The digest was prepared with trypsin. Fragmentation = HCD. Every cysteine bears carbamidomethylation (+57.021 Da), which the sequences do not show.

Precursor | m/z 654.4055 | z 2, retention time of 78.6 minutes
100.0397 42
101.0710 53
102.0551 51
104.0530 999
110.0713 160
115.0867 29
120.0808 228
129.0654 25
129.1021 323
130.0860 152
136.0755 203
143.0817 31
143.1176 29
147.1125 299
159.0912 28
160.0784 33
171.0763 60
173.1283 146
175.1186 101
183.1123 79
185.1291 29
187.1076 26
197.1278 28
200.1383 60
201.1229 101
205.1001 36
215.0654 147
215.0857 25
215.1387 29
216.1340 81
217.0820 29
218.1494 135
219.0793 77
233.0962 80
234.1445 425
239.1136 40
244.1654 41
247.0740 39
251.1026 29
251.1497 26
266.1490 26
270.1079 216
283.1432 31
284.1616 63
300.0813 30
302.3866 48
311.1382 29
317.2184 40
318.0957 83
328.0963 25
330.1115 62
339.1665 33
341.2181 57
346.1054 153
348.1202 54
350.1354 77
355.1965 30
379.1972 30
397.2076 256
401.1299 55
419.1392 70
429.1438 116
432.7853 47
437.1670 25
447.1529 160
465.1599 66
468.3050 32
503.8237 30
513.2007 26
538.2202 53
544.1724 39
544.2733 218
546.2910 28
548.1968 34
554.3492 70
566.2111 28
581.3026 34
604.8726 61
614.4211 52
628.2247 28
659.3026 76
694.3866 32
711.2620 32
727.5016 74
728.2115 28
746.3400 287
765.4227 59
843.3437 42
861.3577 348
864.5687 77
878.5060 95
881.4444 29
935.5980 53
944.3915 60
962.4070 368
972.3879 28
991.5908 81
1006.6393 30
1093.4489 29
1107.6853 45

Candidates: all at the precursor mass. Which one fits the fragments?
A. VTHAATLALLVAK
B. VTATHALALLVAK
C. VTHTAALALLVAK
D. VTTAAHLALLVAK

Selected: D, VTTAAHLALLVAK.

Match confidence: 99%
Annotation:
  147.11 y1
  218.15 y2
  317.22 y3
  614.42 y6
  727.50 y7
  864.57 y8
  432.79 y8++
  935.60 y9
  468.31 y9++
  1006.64 y10
  503.82 y10++
  1107.69 y11
  554.35 y11++
  604.87 y12++
  201.12 b2
  581.30 b6
  694.39 b7
  765.42 b8
  878.51 b9
  991.59 b10
  129.10 y1-H2O
  130.09 y1-NH3
  200.14 y2-H2O
  183.11 b2-H2O
  284.16 b3-H2O
  355.20 b4-H2O
  173.13 a2
  110.07 H immonium